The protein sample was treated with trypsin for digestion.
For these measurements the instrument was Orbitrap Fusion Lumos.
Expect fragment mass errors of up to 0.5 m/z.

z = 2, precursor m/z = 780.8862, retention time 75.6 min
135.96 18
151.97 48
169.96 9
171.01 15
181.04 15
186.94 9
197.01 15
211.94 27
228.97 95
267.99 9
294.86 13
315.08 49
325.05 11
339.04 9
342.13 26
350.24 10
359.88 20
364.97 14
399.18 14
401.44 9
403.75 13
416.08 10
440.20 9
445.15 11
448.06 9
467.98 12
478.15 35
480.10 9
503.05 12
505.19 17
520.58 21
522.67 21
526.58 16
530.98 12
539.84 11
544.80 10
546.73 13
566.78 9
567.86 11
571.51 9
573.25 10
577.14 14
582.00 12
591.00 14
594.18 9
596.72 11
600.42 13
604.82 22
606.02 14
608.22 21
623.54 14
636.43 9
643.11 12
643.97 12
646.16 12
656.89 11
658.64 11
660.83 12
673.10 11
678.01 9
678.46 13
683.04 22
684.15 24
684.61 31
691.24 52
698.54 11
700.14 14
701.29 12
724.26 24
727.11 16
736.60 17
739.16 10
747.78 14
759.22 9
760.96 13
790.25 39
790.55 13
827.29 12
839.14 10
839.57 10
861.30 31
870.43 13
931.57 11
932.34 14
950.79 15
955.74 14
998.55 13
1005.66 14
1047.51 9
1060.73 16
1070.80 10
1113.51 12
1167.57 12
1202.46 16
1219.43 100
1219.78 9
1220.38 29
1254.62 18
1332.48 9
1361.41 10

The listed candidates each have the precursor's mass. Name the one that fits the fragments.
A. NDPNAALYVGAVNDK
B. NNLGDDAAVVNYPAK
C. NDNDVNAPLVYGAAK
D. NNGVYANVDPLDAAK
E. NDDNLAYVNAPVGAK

NNLGDDAAVVNYPAK, option B. Number of matched b and y ions: 2 for A, 16 for B, 3 for C, 5 for D and 2 for E.

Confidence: 0.99
Matched peaks:
imm(Y)	135.96
b2-NH3	211.94
b2	228.97
y3	315.08
b3-NH3	325.05
b3	342.13
b4	399.18
y4	478.15
y6	691.24
b7	700.14
y7	790.25
y8	861.30
y9	932.34
y10	1047.51
y12-NH3	1202.46
y12	1219.43
y13	1332.48